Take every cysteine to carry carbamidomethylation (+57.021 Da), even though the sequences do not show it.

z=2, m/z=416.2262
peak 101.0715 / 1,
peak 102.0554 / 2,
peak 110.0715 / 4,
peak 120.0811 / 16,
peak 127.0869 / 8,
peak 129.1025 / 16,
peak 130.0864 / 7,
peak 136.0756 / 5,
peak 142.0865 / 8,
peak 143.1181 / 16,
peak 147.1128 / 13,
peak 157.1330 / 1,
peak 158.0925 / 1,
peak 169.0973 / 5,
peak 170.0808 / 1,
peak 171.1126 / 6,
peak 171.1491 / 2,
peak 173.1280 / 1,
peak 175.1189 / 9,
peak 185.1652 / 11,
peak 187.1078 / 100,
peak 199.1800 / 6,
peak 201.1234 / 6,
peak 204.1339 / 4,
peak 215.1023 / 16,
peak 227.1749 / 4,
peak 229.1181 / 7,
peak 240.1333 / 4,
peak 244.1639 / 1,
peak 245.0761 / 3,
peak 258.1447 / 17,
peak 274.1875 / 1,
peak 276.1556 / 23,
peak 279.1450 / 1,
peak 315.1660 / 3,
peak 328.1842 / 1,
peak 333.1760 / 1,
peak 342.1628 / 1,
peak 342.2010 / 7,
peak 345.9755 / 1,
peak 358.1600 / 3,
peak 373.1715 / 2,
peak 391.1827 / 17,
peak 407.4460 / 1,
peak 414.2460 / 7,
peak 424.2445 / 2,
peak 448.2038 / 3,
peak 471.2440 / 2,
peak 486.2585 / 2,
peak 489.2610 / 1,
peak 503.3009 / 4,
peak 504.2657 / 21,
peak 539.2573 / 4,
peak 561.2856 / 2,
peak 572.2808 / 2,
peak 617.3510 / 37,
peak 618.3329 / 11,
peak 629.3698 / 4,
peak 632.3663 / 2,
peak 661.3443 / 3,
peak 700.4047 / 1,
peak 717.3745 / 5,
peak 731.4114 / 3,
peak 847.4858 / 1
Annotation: 102.0554 imm. E | 129.1025 y1-H2O+ | 130.0864 y1-NH3+ | 147.1128 y1+ | 187.1078 a2+ | 199.1800 internal-IL-CO | 201.1234 internal-LD-CO | 215.1023 b2+ | 227.1749 internal-IL | 229.1181 internal-LD | 245.0761 internal-DE | 258.1447 y2-H2O+ | 276.1556 y2+ | 328.1842 b3+ | 342.2010 internal-ILD | 358.1600 internal-LDE | 373.1715 y3-H2O+ | 391.1827 y3+ | 471.2440 internal-ILDE | 486.2585 y4-H2O+ | 504.2657 y4+ | 617.3510 y5+
Peptide matches:
* DVILDEK (99%)
Modifications: none
Formula: C36H62N8O14
Precursor error: -0.8 ppm
Backbone bonds with an ion: 5 of 6
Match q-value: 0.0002
Source protein: Myoferlin (MYOF, Q9NZM1)
Position in protein: 1799-1805
Organism: Homo sapiens

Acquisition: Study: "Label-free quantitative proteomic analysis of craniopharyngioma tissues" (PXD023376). Sample from Homo sapiens. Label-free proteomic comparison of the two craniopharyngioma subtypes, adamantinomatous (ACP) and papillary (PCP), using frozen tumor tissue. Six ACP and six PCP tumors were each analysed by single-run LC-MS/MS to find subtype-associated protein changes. Recorded for this sample: material: tumor tissue; clinical group: papillary craniopharyngioma. Proteins were proteolysed with trypsin. Spectra were acquired by HCD fragmentation; the instrument was Q Exactive Plus.